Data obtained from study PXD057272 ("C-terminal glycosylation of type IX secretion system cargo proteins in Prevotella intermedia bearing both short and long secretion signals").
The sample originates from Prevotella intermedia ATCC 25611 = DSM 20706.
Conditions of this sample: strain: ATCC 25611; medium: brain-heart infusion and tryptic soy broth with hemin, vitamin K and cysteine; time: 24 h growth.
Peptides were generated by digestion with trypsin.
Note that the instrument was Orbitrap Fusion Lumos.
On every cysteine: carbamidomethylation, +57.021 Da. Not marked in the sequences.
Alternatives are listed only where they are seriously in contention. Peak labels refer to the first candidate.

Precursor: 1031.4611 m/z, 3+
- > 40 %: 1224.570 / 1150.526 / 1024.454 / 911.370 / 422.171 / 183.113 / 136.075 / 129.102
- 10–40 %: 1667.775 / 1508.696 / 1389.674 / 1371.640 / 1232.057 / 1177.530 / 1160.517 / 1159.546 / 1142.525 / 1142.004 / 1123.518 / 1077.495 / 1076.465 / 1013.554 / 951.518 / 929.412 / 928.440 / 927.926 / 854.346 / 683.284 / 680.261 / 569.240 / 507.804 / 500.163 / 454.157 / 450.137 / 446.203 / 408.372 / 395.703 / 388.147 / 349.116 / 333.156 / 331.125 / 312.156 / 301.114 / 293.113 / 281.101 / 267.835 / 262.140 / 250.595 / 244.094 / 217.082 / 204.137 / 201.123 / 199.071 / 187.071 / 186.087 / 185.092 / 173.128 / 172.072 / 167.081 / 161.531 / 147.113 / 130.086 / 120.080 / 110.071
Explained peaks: 110.071 immonium H | 120.080 immonium F | 129.102 y1-H2O | 130.086 y1-NH3 | 136.075 immonium Y | 147.113 y1 | 167.081 int PS-H2O | 172.072 int NG | 173.128 a2 | 183.113 b2-H2O | 185.092 int PS | 187.071 int GE | 199.071 int SE-H2O | 201.123 b2 | 217.082 int SE | 244.094 int EN | 262.140 y2 | 293.113 int EY | 301.114 int ENG | 312.156 b3-H2O | 331.125 int SEN | 388.147 int SENG | 422.171 y3 | 446.203 int PSFN | 569.240 y4 | 683.284 y5 | 854.346 y7 | 911.370 y8 | 927.926 y17²⁺ | 1024.454 y9 | 1123.518 y10 | 1142.004 y21-NH3²⁺ | 1150.526 y21²⁺ | 1224.570 y11 | 1232.057 y22²⁺ | 1371.640 y12 | 1508.696 y13
Candidates:
#1 ISENGEYPSFNTSGTHFTVLGGNNFCDK	0.99
PTMs: only the fixed ones
Matched intensity: 70%
Bonds covered: 16 of 27
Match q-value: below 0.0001